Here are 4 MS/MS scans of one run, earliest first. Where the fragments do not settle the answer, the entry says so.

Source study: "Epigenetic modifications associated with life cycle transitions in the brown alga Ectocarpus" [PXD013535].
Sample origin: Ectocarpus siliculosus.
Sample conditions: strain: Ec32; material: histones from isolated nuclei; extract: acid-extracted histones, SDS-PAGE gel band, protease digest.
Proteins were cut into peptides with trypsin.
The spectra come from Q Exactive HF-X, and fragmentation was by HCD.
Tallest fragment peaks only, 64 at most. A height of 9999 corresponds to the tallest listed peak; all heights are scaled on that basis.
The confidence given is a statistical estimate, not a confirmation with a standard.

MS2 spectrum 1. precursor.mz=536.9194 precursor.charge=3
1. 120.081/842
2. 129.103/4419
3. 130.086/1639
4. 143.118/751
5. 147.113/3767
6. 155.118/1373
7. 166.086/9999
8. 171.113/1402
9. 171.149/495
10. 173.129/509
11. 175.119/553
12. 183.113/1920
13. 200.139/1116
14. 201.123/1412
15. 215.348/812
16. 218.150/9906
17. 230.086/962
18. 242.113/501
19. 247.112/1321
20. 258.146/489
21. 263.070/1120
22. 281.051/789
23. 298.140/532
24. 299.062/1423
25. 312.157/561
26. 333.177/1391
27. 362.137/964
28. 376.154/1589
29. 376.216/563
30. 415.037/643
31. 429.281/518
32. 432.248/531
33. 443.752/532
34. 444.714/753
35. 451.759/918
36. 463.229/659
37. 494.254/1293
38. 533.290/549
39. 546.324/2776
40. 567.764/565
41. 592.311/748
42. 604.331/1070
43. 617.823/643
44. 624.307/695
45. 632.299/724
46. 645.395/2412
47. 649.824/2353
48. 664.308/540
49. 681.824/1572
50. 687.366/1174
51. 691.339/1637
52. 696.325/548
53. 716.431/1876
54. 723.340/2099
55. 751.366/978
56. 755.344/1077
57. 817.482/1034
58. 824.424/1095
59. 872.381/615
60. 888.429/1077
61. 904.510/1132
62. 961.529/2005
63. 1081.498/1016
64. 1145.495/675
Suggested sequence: VM[+15.9949]DLM[+31.9898]VHMATVDAK
Reliability: likely
Competing matches: VMDLM[+31.9898]VHM[+15.9949]ATVDAK, long shot
The peaks do not settle the modification site.
Peak assignments, taking the likeliest candidate:
1. 120.081/842 "unassigned"
2. 129.103/4419 "y1-H2O"
3. 130.086/1639 "y1-NH3"
4. 143.118/751 "unassigned"
5. 147.113/3767 "y1"
6. 155.118/1373 "unassigned"
7. 166.086/9999 "unassigned"
8. 171.113/1402 "unassigned"
9. 171.149/495 "unassigned"
10. 173.129/509 "unassigned"
11. 175.119/553 "unassigned"
12. 183.113/1920 "b2-CH4SO"
13. 200.139/1116 "y2-H2O"
14. 201.123/1412 "y2-NH3"
15. 215.348/812 "unassigned"
16. 218.150/9906 "y2"
17. 230.086/962 "unassigned"
18. 242.113/501 "unassigned"
19. 247.112/1321 "b2"
20. 258.146/489 "y5-H2O^2"
21. 263.070/1120 "unassigned"
22. 281.051/789 "unassigned"
23. 298.140/532 "b3-CH4SO"
24. 299.062/1423 "unassigned"
25. 312.157/561 "unassigned"
26. 333.177/1391 "y3"
27. 362.137/964 "b3"
28. 376.154/1589 "internal M[+15.9949]DL"
29. 376.216/563 "unassigned"
30. 415.037/643 "unassigned"
31. 429.281/518 "unassigned"
32. 432.248/531 "y4"
33. 443.752/532 "unassigned"
34. 444.714/753 "unassigned"
35. 451.759/918 "unassigned"
36. 463.229/659 "unassigned"
37. 494.254/1293 "unassigned"
38. 533.290/549 "y5"
39. 546.324/2776 "unassigned"
40. 567.764/565 "y10^2"
41. 592.311/748 "unassigned"
42. 604.331/1070 "y6"
43. 617.823/643 "unassigned"
44. 624.307/695 "y11^2"
45. 632.299/724 "unassigned"
46. 645.395/2412 "unassigned"
47. 649.824/2353 "unassigned"
48. 664.308/540 "unassigned"
49. 681.824/1572 "y12^2"
50. 687.366/1174 "unassigned"
51. 691.339/1637 "unassigned"
52. 696.325/548 "unassigned"
53. 716.431/1876 "unassigned"
54. 723.340/2099 "y13-CH4SO^2"
55. 751.366/978 "unassigned"
56. 755.344/1077 "y13^2"
57. 817.482/1034 "unassigned"
58. 824.424/1095 "unassigned"
59. 872.381/615 "unassigned"
60. 888.429/1077 "unassigned"
61. 904.510/1132 "unassigned"
62. 961.529/2005 "unassigned"
63. 1081.498/1016 "unassigned"
64. 1145.495/675 "unassigned"

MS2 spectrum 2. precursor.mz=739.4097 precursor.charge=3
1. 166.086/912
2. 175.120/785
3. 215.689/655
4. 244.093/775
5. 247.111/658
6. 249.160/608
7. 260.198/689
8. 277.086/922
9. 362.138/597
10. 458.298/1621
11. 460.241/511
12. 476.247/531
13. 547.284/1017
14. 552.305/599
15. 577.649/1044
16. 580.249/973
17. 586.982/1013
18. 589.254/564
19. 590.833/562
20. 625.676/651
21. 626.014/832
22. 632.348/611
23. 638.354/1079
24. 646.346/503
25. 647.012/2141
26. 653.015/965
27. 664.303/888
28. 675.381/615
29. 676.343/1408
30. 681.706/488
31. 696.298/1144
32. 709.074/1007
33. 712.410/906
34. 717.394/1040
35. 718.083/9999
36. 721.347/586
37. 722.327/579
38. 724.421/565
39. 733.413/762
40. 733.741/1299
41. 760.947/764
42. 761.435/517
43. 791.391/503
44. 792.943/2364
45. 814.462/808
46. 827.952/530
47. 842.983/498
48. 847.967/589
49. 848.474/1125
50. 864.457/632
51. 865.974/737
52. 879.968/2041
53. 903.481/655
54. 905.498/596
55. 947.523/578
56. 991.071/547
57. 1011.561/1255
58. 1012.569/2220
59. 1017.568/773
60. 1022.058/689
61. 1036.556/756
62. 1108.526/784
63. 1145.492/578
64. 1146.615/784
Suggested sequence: M[+15.9949]APRPTQLLRPAVHC[+71.0371]PTIK
Reliability: long shot
Peak assignments:
1. 166.086/912 "unassigned"
2. 175.120/785 "unassigned"
3. 215.689/655 "unassigned"
4. 244.093/775 "unassigned"
5. 247.111/658 "unassigned"
6. 249.160/608 "unassigned"
7. 260.198/689 "y2"
8. 277.086/922 "unassigned"
9. 362.138/597 "unassigned"
10. 458.298/1621 "y4"
11. 460.241/511 "unassigned"
12. 476.247/531 "unassigned"
13. 547.284/1017 "unassigned"
14. 552.305/599 "unassigned"
15. 577.649/1044 "unassigned"
16. 580.249/973 "unassigned"
17. 586.982/1013 "unassigned"
18. 589.254/564 "unassigned"
19. 590.833/562 "b10^2"
20. 625.676/651 "unassigned"
21. 626.014/832 "unassigned"
22. 632.348/611 "y5"
23. 638.354/1079 "unassigned"
24. 646.346/503 "unassigned"
25. 647.012/2141 "unassigned"
26. 653.015/965 "unassigned"
27. 664.303/888 "unassigned"
28. 675.381/615 "unassigned"
29. 676.343/1408 "unassigned"
30. 681.706/488 "unassigned"
31. 696.298/1144 "unassigned"
32. 709.074/1007 "unassigned"
33. 712.410/906 "unassigned"
34. 717.394/1040 "unassigned"
35. 718.083/9999 "prec-CH4SO^3"
36. 721.347/586 "unassigned"
37. 722.327/579 "unassigned"
38. 724.421/565 "b13^2"
39. 733.413/762 "prec-H2O^3"
40. 733.741/1299 "prec-NH3^3"
41. 760.947/764 "unassigned"
42. 761.435/517 "unassigned"
43. 791.391/503 "unassigned"
44. 792.943/2364 "b14^2"
45. 814.462/808 "unassigned"
46. 827.952/530 "unassigned"
47. 842.983/498 "unassigned"
48. 847.967/589 "unassigned"
49. 848.474/1125 "unassigned"
50. 864.457/632 "unassigned"
51. 865.974/737 "unassigned"
52. 879.968/2041 "b15^2"
53. 903.481/655 "unassigned"
54. 905.498/596 "unassigned"
55. 947.523/578 "unassigned"
56. 991.071/547 "y17-NH3^2"
57. 1011.561/1255 "unassigned"
58. 1012.569/2220 "unassigned"
59. 1017.568/773 "unassigned"
60. 1022.058/689 "unassigned"
61. 1036.556/756 "y9"
62. 1108.526/784 "unassigned"
63. 1145.492/578 "unassigned"
64. 1146.615/784 "unassigned"

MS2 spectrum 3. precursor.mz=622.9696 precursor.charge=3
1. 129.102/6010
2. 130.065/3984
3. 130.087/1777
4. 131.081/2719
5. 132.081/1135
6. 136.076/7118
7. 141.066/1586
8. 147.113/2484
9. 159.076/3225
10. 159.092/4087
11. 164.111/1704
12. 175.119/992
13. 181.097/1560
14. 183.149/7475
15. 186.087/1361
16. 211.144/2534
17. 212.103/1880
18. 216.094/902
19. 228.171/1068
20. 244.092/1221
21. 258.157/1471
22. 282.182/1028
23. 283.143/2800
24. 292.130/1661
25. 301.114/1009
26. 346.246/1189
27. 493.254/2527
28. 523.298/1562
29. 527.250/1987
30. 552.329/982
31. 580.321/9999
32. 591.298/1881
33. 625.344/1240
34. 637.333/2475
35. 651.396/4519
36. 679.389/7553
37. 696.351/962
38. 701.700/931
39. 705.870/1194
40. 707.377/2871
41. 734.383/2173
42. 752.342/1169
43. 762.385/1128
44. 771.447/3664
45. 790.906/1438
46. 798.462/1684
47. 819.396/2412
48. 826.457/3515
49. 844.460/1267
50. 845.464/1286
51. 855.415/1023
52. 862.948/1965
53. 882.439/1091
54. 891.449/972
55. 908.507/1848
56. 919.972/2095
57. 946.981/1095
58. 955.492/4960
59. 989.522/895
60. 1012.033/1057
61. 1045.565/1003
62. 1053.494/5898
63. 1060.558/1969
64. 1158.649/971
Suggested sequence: ASAGGN[+0.9840]QVKPGFQMGGGFR
Reliability: toss-up
Competing matches: ASAGGNQ[+0.9840]VKPGFQMGGGFR, long shot
The peaks do not settle the modification site.
Peak assignments, taking the likeliest candidate:
1. 129.102/6010 "unassigned"
2. 130.065/3984 "unassigned"
3. 130.087/1777 "unassigned"
4. 131.081/2719 "a2"
5. 132.081/1135 "unassigned"
6. 136.076/7118 "unassigned"
7. 141.066/1586 "b2-H2O"
8. 147.113/2484 "unassigned"
9. 159.076/3225 "b2"
10. 159.092/4087 "unassigned"
11. 164.111/1704 "unassigned"
12. 175.119/992 "y1"
13. 181.097/1560 "unassigned"
14. 183.149/7475 "unassigned"
15. 186.087/1361 "unassigned"
16. 211.144/2534 "unassigned"
17. 212.103/1880 "b3-H2O"
18. 216.094/902 "unassigned"
19. 228.171/1068 "unassigned"
20. 244.092/1221 "unassigned"
21. 258.157/1471 "unassigned"
22. 282.182/1028 "unassigned"
23. 283.143/2800 "unassigned"
24. 292.130/1661 "unassigned"
25. 301.114/1009 "unassigned"
26. 346.246/1189 "unassigned"
27. 493.254/2527 "y5"
28. 523.298/1562 "unassigned"
29. 527.250/1987 "y10^2"
30. 552.329/982 "unassigned"
31. 580.321/9999 "unassigned"
32. 591.298/1881 "y11^2"
33. 625.344/1240 "unassigned"
34. 637.333/2475 "unassigned"
35. 651.396/4519 "unassigned"
36. 679.389/7553 "unassigned"
37. 696.351/962 "y13-NH3^2"
38. 701.700/931 "unassigned"
39. 705.870/1194 "unassigned"
40. 707.377/2871 "unassigned"
41. 734.383/2173 "unassigned"
42. 752.342/1169 "unassigned"
43. 762.385/1128 "unassigned"
44. 771.447/3664 "unassigned"
45. 790.906/1438 "unassigned"
46. 798.462/1684 "unassigned"
47. 819.396/2412 "y16^2"
48. 826.457/3515 "unassigned"
49. 844.460/1267 "unassigned"
50. 845.464/1286 "unassigned"
51. 855.415/1023 "unassigned"
52. 862.948/1965 "unassigned"
53. 882.439/1091 "unassigned"
54. 891.449/972 "unassigned"
55. 908.507/1848 "unassigned"
56. 919.972/2095 "unassigned"
57. 946.981/1095 "unassigned"
58. 955.492/4960 "unassigned"
59. 989.522/895 "unassigned"
60. 1012.033/1057 "unassigned"
61. 1045.565/1003 "unassigned"
62. 1053.494/5898 "y10"
63. 1060.558/1969 "unassigned"
64. 1158.649/971 "unassigned"

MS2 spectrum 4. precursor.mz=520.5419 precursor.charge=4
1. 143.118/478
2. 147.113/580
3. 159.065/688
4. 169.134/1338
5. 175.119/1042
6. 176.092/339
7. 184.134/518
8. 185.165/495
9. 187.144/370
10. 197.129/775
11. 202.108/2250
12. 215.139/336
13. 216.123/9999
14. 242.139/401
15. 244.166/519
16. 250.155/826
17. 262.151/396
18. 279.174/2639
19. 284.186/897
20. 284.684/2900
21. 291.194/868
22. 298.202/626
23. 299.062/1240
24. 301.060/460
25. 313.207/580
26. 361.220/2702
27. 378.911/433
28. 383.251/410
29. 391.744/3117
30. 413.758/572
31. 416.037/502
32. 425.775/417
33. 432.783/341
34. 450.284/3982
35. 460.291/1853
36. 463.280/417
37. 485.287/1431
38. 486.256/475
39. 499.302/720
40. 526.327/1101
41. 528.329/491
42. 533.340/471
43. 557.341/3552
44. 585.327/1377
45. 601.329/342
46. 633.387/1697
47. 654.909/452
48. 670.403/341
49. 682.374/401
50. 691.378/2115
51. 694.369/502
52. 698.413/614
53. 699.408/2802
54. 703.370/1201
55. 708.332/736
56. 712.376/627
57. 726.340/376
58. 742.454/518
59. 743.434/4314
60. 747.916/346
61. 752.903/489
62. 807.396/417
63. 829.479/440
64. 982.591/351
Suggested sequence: unassigned